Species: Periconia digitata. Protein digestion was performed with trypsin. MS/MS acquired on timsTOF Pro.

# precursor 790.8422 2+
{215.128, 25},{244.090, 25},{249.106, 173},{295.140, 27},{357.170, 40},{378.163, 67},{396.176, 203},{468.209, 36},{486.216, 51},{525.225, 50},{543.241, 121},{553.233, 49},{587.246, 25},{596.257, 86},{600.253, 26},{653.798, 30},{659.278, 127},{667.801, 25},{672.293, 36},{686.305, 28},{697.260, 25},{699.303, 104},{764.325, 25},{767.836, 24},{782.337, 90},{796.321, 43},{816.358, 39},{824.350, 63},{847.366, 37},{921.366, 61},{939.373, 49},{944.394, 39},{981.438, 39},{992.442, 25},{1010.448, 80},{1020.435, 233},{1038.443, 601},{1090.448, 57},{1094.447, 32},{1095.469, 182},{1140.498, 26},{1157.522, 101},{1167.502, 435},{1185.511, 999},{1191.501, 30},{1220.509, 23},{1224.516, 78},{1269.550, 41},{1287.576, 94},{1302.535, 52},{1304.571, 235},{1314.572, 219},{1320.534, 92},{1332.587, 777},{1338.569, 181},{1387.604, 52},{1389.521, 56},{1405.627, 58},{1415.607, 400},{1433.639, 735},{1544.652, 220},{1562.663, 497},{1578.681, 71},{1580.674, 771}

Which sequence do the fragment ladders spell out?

Precursor m/z = 790.8422, charge = 2+, neutral mass = 1579.670 Da.

y series | from C-terminus | start H2O + H+ (19.018):
y2 249.106: +230.088 = a gap (could be E + T, in either order)
y3 396.176: +147.070 = F
y? 981.438: +585.262 = an unassigned stretch
y? 1095.469: +114.031 = a mass that would fit N, or G + G
y? 1224.516: +129.047 = E
y? 1338.569: +114.053 = N
What is left from the last y ion to MH+: 242.11 = a gap (could be E + L/I, or N + Q, in either order)

b series, reading in from the N-terminus, initial value a proton (1.007):
b? 357.170: +356.163 = an unassigned stretch
b? 486.216: +129.046 = E
b? 543.241: +57.025 = G
b? 600.253: +57.012 = G
b? 824.350: +224.097 = a gap (could be H + S, in either order)
b? 939.373: +115.023 = D
b? 1038.443: +99.070 = V
b? 1185.511: +147.068 = F
b? 1332.587: +147.076 = F
b? 1433.639: +101.052 = T
Last b ion to whole peptide (MH+, less water): 129.03 = E

Combined: (242.11 Da)NEGG(224.097 Da)DVFFTE. These steps give only the mass of each gap.

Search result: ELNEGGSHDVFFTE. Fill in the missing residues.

- EL: calculated 242.127, observed 242.11
- SH: calculated 224.091, observed 224.097
The whole peptide comes to 1579.679 Da, against 1579.670 measured.

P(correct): 99%
Assigned peaks:
244.09: internal NE
249.11: y2
357.17: b3
378.16: y3-H2O
396.18: y3
468.21: b4-H2O
486.22: b4
525.23: b5-H2O
543.24: b5
600.25: b6
782.34: parent-NH3++
824.35: b8
921.37: b9-H2O
939.37: b9
981.44: y8
1010.45: a10
1020.44: b10-H2O
1038.44: b10
1095.47: y10
1157.52: a11
1167.50: b11-H2O
1185.51: b11
1224.52: y11
1314.57: b12-H2O
1320.53: y12-H2O
1332.59: b12
1338.57: y12
1405.63: a13
1415.61: b13-H2O
1433.64: b13
1580.67: parent